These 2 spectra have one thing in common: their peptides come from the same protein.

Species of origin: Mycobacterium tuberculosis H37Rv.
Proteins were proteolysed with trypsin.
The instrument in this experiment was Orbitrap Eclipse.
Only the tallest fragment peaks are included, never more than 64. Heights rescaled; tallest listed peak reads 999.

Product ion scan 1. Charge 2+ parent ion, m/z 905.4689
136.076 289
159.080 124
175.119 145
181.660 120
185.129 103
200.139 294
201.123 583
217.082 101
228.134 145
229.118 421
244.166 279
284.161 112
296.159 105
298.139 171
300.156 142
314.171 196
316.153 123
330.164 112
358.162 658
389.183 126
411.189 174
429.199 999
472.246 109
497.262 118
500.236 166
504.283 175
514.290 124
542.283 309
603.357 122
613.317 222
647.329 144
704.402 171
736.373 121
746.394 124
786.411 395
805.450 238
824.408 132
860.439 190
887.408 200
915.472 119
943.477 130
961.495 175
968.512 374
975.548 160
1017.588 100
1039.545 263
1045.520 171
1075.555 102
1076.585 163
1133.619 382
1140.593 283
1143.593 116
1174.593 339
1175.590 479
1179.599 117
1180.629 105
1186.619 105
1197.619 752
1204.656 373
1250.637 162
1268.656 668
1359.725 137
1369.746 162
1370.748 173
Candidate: DLEALAGTAYTTVM(ox)LPK
Confidence: 99%
Explained peaks: 244.166 y2; 504.283 y4; 603.357 y5; 704.402 y6; 805.450 y7; 968.512 y8; 1039.545 y9; 1140.593 y10; 1197.619 y11; 1268.656 y12; 229.118 b2; 358.162 b3; 429.199 b4; 542.283 b5; 613.317 b6; 975.548 y9-CH4SO; 1133.619 y11-CH4SO; 1179.599 y11-H2O; 1204.656 y12-CH4SO; 1250.637 y12-H2O; 411.189 b4-H2O; 824.408 b9-H2O; 201.123 a2; 330.164 a3; 514.290 a5; 185.129 int. AL; 296.159 int. LEA-H2O; 314.171 int. LEA; 136.076 immonium Y

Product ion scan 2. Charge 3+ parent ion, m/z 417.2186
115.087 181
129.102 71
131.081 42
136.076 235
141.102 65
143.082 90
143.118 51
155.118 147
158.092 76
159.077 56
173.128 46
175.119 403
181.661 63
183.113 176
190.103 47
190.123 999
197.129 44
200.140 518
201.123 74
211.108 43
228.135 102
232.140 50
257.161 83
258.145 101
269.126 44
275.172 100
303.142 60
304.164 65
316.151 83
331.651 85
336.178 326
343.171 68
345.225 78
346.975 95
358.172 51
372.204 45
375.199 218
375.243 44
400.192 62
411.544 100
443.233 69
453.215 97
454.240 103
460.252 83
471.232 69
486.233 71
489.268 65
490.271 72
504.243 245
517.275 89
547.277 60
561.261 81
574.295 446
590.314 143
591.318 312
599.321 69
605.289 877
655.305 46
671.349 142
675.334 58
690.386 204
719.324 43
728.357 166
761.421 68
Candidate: RADGAYRDVAR
Confidence: 99%
Explained peaks: 175.119 y1; 345.225 y3; 460.252 y4; 454.240 y8++; 547.277 y10++; 343.171 b3; 400.192 b4; 471.232 b5; 453.215 b8++; 158.092 y1-NH3; 599.321 y5-NH3; 443.233 a5; 411.544 p-NH3+++; 136.076 immonium Y

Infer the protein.
Citrate lyase subunit beta-like protein (citE, P9WPE1).

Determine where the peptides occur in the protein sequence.
DLEALAGTAYTTVMLPK (76-92), RADGAYRDVAR (150-160).

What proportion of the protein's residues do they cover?
The sequence coverage is 28 of 273 residues, equal to 10%.